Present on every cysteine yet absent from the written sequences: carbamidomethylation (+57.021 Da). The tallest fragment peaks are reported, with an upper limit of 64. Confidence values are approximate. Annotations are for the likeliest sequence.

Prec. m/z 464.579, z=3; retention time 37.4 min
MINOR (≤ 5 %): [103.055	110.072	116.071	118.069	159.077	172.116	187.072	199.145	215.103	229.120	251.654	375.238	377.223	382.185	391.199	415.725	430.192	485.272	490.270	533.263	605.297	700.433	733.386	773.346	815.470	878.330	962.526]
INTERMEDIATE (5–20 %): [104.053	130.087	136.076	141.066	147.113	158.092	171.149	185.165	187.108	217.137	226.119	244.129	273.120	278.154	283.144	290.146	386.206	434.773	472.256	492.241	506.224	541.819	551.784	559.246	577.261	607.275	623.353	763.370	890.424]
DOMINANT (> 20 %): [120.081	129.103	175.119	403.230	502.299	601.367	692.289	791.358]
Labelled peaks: [(120.081, "imm(F)"), (158.092, "y1-NH3+"), (159.077, "a2+"), (171.149, "VV-CO internal"), (175.119, "y1+"), (187.072, "b2+"), (187.108, "DV-CO internal"), (199.145, "VV internal"), (215.103, "DV internal"), (229.120, "LD internal"), (244.129, "DK internal"), (251.654, "y4++"), (273.120, "y2-NH3+"), (290.146, "y2+"), (386.206, "y3-NH3+"), (391.199, "DKF internal"), (403.230, "y3+"), (430.192, "b4+"), (485.272, "y4-NH3+"), (490.270, "KFDV internal"), (502.299, "y4+"), (506.224, "DDKF internal"), (559.246, "b5-H2O+"), (577.261, "b5+"), (601.367, "y5+"), (692.289, "b6+"), (700.433, "y6+"), (773.346, "b7-H2O+"), (791.358, "b7+"), (815.470, "y7+"), (890.424, "b8+"), (962.526, "y8+")]
ID: ADDKFDVVVLDR (prob. 99%)
Mods: none
Neutral mass: 1390.715 Da
Stretches of unproven order: A1-D2, D3-K4

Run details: Sample: Burkholderia sp. H5.7(2011). Experimental condition: strain: SRS-46; genome: SAMN08567954; material: cells; treatment: untreated (no uranium); dose: 0 µM uranium; time: 1 day; medium: 4 M medium with 0.04% yeast extract. The peptides come from proteins digested with trypsin. Data were collected on Q Exactive.